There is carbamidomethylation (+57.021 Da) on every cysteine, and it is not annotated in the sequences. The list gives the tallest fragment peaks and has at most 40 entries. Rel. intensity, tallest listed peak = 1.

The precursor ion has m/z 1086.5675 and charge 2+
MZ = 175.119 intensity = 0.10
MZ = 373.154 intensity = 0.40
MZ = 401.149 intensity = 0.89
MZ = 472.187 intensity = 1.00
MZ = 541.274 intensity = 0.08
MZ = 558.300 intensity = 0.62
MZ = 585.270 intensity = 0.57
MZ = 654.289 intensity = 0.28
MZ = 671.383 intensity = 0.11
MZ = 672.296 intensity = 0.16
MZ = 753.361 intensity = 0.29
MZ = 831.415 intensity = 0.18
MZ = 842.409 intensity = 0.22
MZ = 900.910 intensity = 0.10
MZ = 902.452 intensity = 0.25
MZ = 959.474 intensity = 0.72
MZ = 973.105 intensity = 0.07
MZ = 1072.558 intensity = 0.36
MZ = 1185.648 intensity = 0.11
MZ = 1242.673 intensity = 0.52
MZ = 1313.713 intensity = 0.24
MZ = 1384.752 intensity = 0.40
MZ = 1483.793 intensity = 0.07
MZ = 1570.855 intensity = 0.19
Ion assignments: 175.119 is y1; 558.300 is y6; 671.383 is y7; 831.415 is y8; 902.452 is y9; 959.474 is y10; 1072.558 is y11; 1185.648 is y12; 1242.673 is y13; 1313.713 is y14; 1384.752 is y15; 1483.793 is y16; 1570.855 is y17; 541.274 is y6-NH3
Sequence: CTGVALSVAAGLLGACLPGTGAR (very strong)
Modifications: only the fixed ones | Elemental formula: C91H158N28O29S2 | Calculated monoisotopic mass: 2171.1191 Da | Bonds covered: 13 of 22 | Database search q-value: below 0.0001 | Residues the ladder does not order: C1-L6, P18-A22

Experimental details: Taxon: Arabidopsis thaliana. Recorded for this sample: strain: Col-0; material: roots; treatment: naphthyl acetic acid; dose: 5 µM; time: 3 days after treatment (17 days growth); medium: 0.3x Murashige and Skoog, 1% sucrose, liquid; extract: anti-GFP co-immunoprecipitation of crosslinked microsomes. Proteins were cut into peptides with trypsin. Run on Q Exactive.